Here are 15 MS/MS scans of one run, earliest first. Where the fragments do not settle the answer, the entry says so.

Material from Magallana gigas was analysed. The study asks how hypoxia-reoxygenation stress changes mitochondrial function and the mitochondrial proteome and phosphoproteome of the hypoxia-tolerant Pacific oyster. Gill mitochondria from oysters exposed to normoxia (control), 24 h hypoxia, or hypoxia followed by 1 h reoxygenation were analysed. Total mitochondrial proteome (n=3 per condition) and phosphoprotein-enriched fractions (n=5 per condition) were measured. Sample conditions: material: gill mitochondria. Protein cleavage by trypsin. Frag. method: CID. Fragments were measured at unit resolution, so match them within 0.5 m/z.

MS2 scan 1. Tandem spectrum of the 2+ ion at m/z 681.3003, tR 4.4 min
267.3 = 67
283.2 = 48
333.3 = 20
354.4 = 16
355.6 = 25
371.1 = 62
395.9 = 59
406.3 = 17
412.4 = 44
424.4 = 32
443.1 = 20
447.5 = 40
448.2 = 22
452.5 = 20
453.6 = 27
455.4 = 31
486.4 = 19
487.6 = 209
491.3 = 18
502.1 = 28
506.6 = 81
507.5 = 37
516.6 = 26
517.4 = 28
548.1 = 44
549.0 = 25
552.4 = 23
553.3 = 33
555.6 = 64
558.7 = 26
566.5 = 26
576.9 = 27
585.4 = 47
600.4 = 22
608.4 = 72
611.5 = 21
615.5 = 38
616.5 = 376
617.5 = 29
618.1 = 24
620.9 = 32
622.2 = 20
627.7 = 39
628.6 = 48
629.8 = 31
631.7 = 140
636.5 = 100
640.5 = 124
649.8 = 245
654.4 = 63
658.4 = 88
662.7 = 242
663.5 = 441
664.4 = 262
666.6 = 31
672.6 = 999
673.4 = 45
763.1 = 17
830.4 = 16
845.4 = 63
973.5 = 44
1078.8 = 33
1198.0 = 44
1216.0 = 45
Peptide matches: unidentified

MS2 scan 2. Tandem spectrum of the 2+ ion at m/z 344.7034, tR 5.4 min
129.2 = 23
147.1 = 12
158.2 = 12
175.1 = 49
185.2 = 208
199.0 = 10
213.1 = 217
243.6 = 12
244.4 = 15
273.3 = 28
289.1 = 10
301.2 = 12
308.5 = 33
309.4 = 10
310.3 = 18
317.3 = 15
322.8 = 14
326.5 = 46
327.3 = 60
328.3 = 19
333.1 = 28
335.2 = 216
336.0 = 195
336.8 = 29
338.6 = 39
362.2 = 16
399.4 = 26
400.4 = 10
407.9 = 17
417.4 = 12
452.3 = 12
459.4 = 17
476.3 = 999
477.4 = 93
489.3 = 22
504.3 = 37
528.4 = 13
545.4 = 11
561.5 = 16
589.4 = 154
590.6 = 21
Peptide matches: unassigned

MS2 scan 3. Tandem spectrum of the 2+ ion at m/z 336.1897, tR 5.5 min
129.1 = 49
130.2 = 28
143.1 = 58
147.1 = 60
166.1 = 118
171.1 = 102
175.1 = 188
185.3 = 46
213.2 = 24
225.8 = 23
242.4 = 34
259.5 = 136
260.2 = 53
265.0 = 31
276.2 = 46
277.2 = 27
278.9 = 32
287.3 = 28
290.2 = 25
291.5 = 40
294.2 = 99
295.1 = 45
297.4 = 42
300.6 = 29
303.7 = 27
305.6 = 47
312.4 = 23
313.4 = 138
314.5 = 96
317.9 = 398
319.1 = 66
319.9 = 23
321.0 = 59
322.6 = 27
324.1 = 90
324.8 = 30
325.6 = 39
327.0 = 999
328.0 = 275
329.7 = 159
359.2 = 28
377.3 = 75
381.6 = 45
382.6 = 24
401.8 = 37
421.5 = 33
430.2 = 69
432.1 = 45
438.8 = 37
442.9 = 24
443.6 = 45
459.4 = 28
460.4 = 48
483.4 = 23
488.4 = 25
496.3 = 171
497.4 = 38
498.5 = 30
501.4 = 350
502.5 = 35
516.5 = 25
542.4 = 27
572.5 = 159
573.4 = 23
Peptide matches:
1. VAAADPK (tentative, 60%)
Annotated peaks:
- 147.1: y1
- 171.1: b2
- 313.4: b4
- 327.0: precursor-H2O++
- 359.2: y3
- 501.4: y5
- 502.5: y5 13C
- 572.5: y6
- 573.4: y6 13C

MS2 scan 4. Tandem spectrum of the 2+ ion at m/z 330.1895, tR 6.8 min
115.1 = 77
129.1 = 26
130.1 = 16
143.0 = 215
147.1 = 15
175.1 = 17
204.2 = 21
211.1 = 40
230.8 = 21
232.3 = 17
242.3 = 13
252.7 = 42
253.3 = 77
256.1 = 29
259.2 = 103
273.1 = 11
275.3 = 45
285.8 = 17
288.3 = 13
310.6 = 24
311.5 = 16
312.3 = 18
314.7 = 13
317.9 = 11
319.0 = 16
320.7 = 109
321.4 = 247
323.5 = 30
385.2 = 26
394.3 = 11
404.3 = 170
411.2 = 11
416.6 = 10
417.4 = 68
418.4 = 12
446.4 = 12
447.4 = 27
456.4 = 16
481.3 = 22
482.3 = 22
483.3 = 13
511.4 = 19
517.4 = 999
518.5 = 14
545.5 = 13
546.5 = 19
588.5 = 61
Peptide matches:
1. AALEAGK (confident, 99%)
Annotated peaks:
- 115.1: a2
- 143.0: b2
- 204.2: y2
- 256.1: b3
- 259.2: y5++
- 275.3: y3
- 321.4: precursor-H2O++
- 385.2: b4
- 404.3: y4
- 517.4: y5
- 518.5: y5 13C
- 588.5: y6

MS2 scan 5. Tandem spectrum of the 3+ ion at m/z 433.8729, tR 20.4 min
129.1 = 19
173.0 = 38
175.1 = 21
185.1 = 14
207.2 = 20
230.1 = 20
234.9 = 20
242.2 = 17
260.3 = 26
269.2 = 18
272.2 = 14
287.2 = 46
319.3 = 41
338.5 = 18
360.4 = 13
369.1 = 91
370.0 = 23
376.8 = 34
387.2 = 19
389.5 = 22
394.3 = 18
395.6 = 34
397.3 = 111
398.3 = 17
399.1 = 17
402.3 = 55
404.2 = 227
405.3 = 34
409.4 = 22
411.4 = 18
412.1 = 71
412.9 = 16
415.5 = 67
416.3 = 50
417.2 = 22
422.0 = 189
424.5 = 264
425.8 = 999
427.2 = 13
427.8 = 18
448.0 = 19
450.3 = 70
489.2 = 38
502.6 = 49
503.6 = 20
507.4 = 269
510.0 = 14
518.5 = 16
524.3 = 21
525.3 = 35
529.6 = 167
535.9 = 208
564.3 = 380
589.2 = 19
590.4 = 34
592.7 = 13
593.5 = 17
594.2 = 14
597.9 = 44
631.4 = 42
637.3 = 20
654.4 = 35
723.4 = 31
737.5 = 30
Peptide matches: no reliable match

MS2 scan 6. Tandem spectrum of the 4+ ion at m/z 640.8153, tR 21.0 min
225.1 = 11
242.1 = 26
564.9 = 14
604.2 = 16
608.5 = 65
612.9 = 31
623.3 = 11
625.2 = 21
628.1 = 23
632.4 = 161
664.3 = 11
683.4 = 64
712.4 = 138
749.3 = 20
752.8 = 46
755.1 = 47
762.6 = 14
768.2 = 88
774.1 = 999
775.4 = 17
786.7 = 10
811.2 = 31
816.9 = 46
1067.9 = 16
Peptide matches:
1. IQGQSGGM[Oxidation]TIGRTENPDQDKNAVK (confident, 99%)
Annotated peaks:
- 242.1: b2
- 628.1: b7
- 712.4: y20+++
- 774.1: b15++
- 775.4: b8

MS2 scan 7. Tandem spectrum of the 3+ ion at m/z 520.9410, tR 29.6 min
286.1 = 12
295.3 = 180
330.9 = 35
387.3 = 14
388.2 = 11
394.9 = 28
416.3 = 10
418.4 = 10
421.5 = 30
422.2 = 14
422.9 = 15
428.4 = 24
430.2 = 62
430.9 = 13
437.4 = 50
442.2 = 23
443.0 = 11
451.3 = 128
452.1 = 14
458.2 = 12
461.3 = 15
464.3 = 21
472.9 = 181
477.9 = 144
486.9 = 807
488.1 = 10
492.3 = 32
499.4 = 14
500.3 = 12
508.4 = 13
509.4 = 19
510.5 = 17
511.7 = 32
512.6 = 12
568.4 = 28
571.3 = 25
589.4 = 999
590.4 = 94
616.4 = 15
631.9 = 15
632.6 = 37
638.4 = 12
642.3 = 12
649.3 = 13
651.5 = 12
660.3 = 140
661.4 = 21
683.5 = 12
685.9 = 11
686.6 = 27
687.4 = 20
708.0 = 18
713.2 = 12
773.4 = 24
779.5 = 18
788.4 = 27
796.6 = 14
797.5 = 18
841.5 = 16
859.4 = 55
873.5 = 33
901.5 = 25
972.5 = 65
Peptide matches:
1. MQKEVTALAPPTM[Oxidation]K (confident, 99%)
Annotated peaks:
- 295.3: y5++
- 330.9: y6++
- 394.9: b7++
- 442.2: b8-H2O++
- 451.3: b8++
- 464.3: y9-H2O++
- 477.9: b9-H2O++
- 486.9: b9++
- 492.3: y4
- 571.3: y5-H2O
- 589.4: y5
- 590.4: y5 13C
- 660.3: y6
- 661.4: y6 13C
- 773.4: y7
- 788.4: b7
- 901.5: b8
- 972.5: b9

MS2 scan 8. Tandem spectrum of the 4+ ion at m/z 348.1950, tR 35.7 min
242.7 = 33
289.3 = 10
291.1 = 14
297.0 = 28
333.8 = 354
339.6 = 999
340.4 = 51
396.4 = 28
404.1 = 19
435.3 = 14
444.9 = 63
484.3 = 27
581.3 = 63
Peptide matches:
1. ETRDPITVFRR (fairly confident, 90%)
Annotated peaks:
- 297.0: y7+++
- 339.6: y5++
- 396.4: y6++
- 444.9: y7++
- 484.3: b4-H2O
- 581.3: b5-H2O

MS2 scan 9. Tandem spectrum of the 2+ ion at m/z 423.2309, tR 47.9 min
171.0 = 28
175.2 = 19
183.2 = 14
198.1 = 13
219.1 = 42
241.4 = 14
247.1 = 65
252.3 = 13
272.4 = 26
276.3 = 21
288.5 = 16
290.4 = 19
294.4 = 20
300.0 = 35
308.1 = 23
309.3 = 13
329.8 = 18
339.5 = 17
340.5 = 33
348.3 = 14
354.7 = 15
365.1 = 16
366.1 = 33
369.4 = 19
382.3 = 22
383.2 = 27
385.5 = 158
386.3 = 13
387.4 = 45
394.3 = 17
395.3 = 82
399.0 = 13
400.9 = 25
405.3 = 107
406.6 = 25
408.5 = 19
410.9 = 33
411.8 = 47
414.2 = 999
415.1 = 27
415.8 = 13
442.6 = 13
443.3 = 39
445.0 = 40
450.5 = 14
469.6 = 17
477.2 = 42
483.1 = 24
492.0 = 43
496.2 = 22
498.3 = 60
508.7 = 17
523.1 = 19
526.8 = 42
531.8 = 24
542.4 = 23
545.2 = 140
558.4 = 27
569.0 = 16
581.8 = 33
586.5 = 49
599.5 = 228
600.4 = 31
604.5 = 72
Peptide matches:
1. DMTLPLR (leaning, 80%)
Annotated peaks:
- 219.1: a2
- 247.1: b2
- 385.5: y3
- 386.3: y3 13C
- 414.2: precursor-H2O++
- 443.3: b4-H2O
- 498.3: y4
- 558.4: b5
- 599.5: y5
- 600.4: y5 13C

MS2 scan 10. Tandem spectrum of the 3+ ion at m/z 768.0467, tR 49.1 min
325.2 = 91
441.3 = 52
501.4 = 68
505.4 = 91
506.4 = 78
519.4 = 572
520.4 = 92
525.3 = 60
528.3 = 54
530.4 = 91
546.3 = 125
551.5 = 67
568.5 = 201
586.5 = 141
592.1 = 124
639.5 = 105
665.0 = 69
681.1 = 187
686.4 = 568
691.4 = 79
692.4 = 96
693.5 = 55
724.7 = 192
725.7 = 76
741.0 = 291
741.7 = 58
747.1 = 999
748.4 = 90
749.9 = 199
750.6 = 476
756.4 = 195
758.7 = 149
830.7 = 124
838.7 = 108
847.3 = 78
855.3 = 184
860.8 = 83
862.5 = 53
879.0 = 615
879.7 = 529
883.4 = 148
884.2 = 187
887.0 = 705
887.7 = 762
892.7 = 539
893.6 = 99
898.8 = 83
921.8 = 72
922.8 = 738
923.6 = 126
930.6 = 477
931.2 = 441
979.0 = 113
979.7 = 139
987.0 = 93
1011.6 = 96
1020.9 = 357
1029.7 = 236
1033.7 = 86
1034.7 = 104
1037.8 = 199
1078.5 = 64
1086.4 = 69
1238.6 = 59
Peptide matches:
1. M[Oxidation]PTLSPPPQSLM[Oxidation]KPMDFPQK (leaning, 75%)
2. M[Oxidation]PTLSPPPQSLMKPM[Oxidation]DFPQK (doubtful, 10%)
Positional isomers that this scan does not fully resolve.
Annotated peaks for the leading candidate:
- 441.3: b4-H2O
- 501.4: y4-H2O
- 519.4: y4
- 520.4: y4 13C
- 528.3: b5-H2O
- 546.3: b5
- 586.5: y15+++
- 748.4: y6-NH3
- 830.7: y14++
- 862.5: y7
- 879.0: y15++
- 883.4: b16-H2O++
- 892.7: b16++
- 922.8: y16++
- 979.0: y17++
- 1029.7: y18++

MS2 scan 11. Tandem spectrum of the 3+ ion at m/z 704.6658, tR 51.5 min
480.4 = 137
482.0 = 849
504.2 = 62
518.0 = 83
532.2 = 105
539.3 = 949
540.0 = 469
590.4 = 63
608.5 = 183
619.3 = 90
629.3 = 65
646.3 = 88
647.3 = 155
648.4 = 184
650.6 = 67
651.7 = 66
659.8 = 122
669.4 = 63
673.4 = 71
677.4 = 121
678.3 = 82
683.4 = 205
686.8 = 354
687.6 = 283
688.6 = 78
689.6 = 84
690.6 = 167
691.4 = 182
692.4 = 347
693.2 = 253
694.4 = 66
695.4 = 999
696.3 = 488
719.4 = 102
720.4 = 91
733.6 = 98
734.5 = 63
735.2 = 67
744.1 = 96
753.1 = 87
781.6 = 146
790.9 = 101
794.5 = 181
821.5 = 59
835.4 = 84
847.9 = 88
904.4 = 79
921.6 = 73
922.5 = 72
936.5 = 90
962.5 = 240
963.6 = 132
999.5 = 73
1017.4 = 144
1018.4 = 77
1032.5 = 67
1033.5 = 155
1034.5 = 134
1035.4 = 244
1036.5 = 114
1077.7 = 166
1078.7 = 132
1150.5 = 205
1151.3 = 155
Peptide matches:
1. GTIM[Oxidation]LDSSTIDPAVSQDM[Oxidation]AK (confident, 99%)
Annotated peaks:
- 480.4: y4
- 482.0: y9++
- 532.2: b5
- 539.3: y10++
- 590.4: y5-H2O
- 608.5: y5
- 629.3: b6-H2O
- 646.3: y12++
- 647.3: b6
- 677.4: y6-H2O
- 695.4: y6
- 696.3: y6 13C
- 733.6: y14++
- 744.1: b15-H2O++
- 753.1: b15++
- 790.9: y15++
- 794.5: y7
- 821.5: b8
- 847.9: y16++
- 962.5: y9
- 963.6: y9 13C
- 1035.4: b10
- 1036.5: b10 13C
- 1077.7: y10
- 1078.7: y10 13C
- 1150.5: b11
- 1151.3: b11 13C

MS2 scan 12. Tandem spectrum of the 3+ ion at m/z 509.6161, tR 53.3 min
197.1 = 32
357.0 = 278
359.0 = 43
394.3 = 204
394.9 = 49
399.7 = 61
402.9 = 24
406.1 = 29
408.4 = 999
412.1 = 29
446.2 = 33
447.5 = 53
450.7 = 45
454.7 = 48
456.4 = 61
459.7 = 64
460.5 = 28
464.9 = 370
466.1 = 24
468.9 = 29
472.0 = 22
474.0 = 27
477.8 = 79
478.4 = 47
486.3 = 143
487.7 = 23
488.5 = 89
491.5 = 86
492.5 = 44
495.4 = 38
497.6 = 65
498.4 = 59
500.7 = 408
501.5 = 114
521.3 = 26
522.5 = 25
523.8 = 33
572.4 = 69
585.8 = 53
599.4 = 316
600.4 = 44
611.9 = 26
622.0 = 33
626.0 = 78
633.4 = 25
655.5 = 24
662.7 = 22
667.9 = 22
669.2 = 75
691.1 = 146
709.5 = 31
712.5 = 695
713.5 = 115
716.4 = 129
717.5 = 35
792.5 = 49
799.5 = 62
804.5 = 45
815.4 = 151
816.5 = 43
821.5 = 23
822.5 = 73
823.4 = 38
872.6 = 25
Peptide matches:
1. FHPGNYVILEPIK (fairly confident, 95%)
Annotated peaks:
- 357.0: y6++
- 408.4: b7++
- 464.9: b8++
- 486.3: y4
- 521.3: b9++
- 585.8: b10++
- 599.4: y5
- 600.4: y5 13C
- 622.0: y11++
- 691.1: b12++
- 712.5: y6
- 713.5: y6 13C
- 716.4: b6
- 717.5: b6 13C
- 815.4: b7
- 816.5: b7 13C

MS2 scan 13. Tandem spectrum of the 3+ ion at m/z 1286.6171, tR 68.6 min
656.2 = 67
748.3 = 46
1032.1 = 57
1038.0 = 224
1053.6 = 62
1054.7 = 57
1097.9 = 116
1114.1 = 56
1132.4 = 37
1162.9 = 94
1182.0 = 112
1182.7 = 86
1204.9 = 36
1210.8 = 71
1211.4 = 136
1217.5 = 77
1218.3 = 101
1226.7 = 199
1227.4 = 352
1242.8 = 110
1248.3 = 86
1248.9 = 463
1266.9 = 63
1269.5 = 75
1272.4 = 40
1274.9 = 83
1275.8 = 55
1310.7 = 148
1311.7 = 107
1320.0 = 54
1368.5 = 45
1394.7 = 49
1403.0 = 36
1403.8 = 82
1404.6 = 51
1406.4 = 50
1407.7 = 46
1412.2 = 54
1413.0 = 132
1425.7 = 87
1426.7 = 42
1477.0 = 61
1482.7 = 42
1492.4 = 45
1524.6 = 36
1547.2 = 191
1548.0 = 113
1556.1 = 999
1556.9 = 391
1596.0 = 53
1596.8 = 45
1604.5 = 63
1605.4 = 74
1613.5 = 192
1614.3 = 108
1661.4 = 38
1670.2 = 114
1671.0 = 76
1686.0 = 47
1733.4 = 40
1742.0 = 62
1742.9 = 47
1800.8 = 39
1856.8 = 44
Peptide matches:
1. DLSGFIDGTENAADEESRQNIAVDKETGGSYVITQK (fairly confident, 90%)
Annotated peaks:
- 748.3: b7
- 1053.6: y10
- 1097.9: y20++
- 1162.9: y32+++
- 1182.0: y33+++
- 1182.7: y11
- 1226.7: y22++
- 1248.3: y35+++
- 1310.7: y12
- 1311.7: y12 13C
- 1406.4: b14
- 1412.2: y26++
- 1425.7: y13
- 1426.7: y13 13C
- 1477.0: y27++
- 1524.6: y14
- 1547.2: y29-NH3++ or y29-H2O++
- 1556.1: y29++
- 1596.0: y15
- 1596.8: y15 13C
- 1613.5: y30++
- 1670.2: y31++
- 1742.0: b33++

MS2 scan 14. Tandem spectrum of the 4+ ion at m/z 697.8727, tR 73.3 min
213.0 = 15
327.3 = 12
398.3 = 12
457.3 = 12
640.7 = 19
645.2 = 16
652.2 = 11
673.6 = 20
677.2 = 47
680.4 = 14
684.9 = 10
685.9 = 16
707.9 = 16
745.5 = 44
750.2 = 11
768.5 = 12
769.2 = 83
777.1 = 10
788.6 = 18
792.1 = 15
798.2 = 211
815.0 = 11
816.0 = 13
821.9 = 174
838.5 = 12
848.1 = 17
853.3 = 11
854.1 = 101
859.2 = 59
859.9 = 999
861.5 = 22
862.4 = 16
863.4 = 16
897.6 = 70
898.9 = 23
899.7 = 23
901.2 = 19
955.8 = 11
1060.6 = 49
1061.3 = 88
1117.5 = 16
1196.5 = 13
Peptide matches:
1. VLNASALPLLGHLHPEFTQIM[Oxidation]DEVK (confident, 99%)
Annotated peaks:
- 677.2: y11++
- 769.2: y20+++
- 798.2: y21+++
- 821.9: y22+++
- 898.9: y15++
- 1060.6: y18++

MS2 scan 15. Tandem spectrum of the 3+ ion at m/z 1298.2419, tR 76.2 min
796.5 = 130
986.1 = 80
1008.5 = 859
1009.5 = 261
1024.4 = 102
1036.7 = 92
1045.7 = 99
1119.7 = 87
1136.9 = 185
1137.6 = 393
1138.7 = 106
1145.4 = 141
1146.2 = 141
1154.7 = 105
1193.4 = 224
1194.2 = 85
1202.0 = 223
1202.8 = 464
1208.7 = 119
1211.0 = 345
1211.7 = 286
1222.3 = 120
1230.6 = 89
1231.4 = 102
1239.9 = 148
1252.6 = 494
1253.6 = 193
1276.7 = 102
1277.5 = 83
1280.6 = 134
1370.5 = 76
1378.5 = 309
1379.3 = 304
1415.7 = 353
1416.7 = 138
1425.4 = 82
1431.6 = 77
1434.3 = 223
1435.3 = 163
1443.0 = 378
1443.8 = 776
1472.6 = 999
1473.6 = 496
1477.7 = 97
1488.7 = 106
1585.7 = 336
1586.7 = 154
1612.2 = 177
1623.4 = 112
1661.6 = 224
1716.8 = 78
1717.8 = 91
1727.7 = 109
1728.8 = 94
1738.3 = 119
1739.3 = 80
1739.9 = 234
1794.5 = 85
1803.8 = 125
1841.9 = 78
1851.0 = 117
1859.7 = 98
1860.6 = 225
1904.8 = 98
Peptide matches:
1. AGTSVGVVDM[Oxidation]DKDWSYNFTSMLGYDEPDFTELMR (fairly confident, 95%)
Annotated peaks:
- 796.5: y6
- 986.1: b18-H2O++
- 1008.5: y8
- 1009.5: y8 13C
- 1036.7: b19-H2O++ or y25+++
- 1045.7: b19++
- 1119.7: y9-H2O
- 1137.6: y9
- 1138.7: y9 13C
- 1154.7: b21++
- 1208.7: y20++
- 1211.0: b22++
- 1230.6: b23-H2O++
- 1239.9: b23++
- 1252.6: y10
- 1253.6: y10 13C
- 1378.5: b25++
- 1415.7: y11
- 1416.7: y11 13C
- 1434.3: b26-H2O++
- 1443.0: b26++
- 1472.6: y12
- 1473.6: y12 13C
- 1477.7: b14
- 1585.7: y13
- 1586.7: y13 13C
- 1661.6: y27++
- 1716.8: y14
- 1717.8: y14 13C
- 1727.7: b16
- 1728.8: b16 13C
- 1794.5: b32++
- 1803.8: y15
- 1841.9: b17
- 1851.0: b33-H2O++
- 1859.7: b33++
- 1904.8: y16